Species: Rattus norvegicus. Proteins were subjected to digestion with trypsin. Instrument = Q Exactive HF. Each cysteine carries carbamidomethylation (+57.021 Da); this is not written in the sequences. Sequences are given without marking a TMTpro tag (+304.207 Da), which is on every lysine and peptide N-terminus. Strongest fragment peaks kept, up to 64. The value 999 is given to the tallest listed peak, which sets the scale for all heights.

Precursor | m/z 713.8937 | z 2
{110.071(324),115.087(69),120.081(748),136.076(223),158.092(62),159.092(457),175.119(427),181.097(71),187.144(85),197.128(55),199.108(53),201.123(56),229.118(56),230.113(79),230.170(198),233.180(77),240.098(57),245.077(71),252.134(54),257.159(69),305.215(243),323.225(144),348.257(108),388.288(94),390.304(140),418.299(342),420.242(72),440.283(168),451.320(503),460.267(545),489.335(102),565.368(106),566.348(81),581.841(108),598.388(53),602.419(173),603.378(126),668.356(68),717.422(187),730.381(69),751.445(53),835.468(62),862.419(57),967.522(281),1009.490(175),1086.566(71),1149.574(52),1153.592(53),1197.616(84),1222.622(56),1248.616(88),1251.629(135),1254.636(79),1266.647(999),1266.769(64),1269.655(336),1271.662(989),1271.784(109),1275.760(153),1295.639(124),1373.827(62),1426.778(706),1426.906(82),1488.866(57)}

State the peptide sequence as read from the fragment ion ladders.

Taking the precursor at m/z 713.8937 with its charge of 2+, we get a neutral mass of 1425.773 Da.

From the C-terminus, the y series, with water plus one proton (19.018) as its origin:
y1 175.119: +156.101 = R
y3 460.267: +285.148 = a gap that fits E + R, or V + W (order open)
y(n) 862.419: +402.152 = an unassigned stretch
y(n) 1009.490: +147.071 = F
From: last y ion; to: whole peptide (MH+); difference: 417.29 = L/I with the terminal +304.21

b series, reading in from the N-terminus, initial value a proton (1.007):
b1 418.299: +417.292 = L/I with the terminal +304.21
b2 565.368: +147.069 = F
b3 751.445: +186.077 = W
b5 967.522: +216.077 = a gap that fits D + T, or E + S (order open)
b6 1153.592: +186.070 = W
Subtracting water and the last b ion from MH+: 255.18 = a gap that fits R + V (order open)

b 1153.592 plus y 175.119 differs from the neutral mass plus two protons by 99.08 = V

That gives LFW(216.077 Da)WVR; these steps do not settle the rest. L is written for L/I.

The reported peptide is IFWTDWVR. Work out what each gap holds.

The gap of 216.077 is TD, calculated 216.075.
Peptide mass: 1425.773 Da (calculated).

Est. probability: 99%
Marked peaks: 120.08 -> imm. F, 158.09 -> y1-17, 159.09 -> imm. W, 175.12 -> y1, 257.16 -> y2-17, 305.22 -> intact tag, 390.30 -> a1, 418.30 -> b1, 460.27 -> y3, 565.37 -> b2, 751.45 -> b3, 862.42 -> y6, 967.52 -> b5, 1009.49 -> y7, 1153.59 -> b6, 1426.78 -> prec